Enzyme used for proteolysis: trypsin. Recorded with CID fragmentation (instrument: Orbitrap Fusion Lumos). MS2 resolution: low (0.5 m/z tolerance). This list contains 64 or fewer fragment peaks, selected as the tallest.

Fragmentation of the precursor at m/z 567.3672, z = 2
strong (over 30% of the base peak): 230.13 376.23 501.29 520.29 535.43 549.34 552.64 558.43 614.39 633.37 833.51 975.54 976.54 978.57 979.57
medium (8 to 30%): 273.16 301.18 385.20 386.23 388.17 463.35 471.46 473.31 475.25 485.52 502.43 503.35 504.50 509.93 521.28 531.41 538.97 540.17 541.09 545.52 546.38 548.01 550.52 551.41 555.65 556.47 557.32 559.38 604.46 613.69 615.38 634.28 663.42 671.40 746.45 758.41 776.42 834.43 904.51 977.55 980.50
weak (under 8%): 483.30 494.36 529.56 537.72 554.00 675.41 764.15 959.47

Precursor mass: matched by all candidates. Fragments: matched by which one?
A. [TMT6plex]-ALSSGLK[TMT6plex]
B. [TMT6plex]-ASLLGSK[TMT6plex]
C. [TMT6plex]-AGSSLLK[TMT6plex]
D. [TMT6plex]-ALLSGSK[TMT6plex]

B: [TMT6plex]-ASLLGSK[TMT6plex]. b and y ions matched in the spectrum: 7 for A, 12 for B, 5 for C and 8 for D.

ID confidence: very strong, 99%
Matched peaks:
* 376.23 = y1
* 463.35 = y2
* 520.29 = y3
* 633.37 = y4
* 746.45 = y5
* 833.51 = y6
* 301.18 = b1
* 388.17 = b2
* 501.29 = b3
* 614.39 = b4
* 671.40 = b5
* 758.41 = b6
* 483.30 = b3-H2O
* 273.16 = a1
* 473.31 = a3
* 558.43 = parent-H2O++
* 521.28 = y3 M+1
* 634.28 = y4 M+1
* 834.43 = y6 M+1